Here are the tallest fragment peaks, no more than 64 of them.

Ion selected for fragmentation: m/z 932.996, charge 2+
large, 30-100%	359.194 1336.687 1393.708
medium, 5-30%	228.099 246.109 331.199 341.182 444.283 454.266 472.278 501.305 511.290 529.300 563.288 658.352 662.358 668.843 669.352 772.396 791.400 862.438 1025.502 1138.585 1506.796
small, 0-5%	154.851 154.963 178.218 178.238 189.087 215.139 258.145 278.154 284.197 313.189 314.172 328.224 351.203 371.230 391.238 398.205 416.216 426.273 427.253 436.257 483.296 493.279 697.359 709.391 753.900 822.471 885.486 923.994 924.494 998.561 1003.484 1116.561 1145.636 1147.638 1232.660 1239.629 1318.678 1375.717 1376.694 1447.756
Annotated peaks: 278.154 y2 +MK, 391.238 y3 +I, 563.288 y5 +GD, 662.358 y6 +V, 791.400 y7 +E, 862.438 y8 +A, 1025.502 y9 +Y, 1138.585 y10 +L, 1239.629 y11 +T, 1336.687 y12 +P, 668.843 y12++, 1393.708 y13 +G, 697.359 y13++, 1506.796 y14 +L, 753.900 y14++, 189.087 b2 +TS, 246.109 b3 +G, 359.194 b4 +L, 472.278 b5 +L, 529.300 b6 +G, 1318.678 y12-H2O, 1376.694 y13-NH3, 228.099 b3-H2O, 341.182 b4-H2O, 454.266 b5-H2O, 511.290 b6-H2O, 709.391 b8-H2O, 822.471 b9-H2O, 331.199 a4, 444.283 a5, 501.305 a6, 923.994 parent-H2O++, 258.145 int(SGL), 284.197 int(GLL), 371.230 int(SGLL), 924.494 parent-H2O++ 13C
Potential peptides:
  TSGLLGPTLYAEVGDIMK 0.99
Formula: C83H137N19O27S; Theoretical neutral mass: 1863.9652 Da; Explained intensity: 82%; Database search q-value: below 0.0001
Probably co-isolated: TLLVQAGGQIEQISQSFLLNPQGQTK (3+), giving 215.139 b2, 328.224 b3, 658.352 y6, 772.396 y7, 885.486 y8, 998.561 y9, 1145.636 y10, 1232.660 y11, 1447.756 y13

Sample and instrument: The sample was digested using trypsin. For these measurements the instrument was Orbitrap Fusion Lumos and fragmentation was done by HCD.